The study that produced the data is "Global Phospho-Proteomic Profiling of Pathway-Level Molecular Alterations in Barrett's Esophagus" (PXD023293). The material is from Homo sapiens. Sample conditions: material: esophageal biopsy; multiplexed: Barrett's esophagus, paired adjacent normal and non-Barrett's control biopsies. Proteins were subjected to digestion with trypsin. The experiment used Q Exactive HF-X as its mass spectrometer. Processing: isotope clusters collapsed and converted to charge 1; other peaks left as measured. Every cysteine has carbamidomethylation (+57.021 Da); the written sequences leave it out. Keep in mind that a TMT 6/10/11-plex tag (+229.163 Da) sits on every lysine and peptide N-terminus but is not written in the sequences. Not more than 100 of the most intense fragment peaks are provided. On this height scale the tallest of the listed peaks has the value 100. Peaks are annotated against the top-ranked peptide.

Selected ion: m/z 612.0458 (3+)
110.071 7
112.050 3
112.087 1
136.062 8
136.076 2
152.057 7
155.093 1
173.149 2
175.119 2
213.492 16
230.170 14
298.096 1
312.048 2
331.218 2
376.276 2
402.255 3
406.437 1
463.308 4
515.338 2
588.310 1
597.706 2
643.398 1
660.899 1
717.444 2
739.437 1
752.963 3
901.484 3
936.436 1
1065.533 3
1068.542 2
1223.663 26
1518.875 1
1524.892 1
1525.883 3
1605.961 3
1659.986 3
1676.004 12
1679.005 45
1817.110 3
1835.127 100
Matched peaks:
y(1) +K	376.276
y(2) +S	463.308
b(1) +T	331.218
b(2) +A	402.255
b(3) +L	515.338
b(4) +Q	643.398
b(6) +EE	901.484
cleaved tag	230.170
Proposed peptide: TALQEEIKSK (0.90)
Molecular formula: C73[13C]12H147N16[15N]3O24
Monoisotopic mass: 1833.1180 Da
Precursor error: -1.3 ppm
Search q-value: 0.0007
Measured neutral mass: 1833.116 Da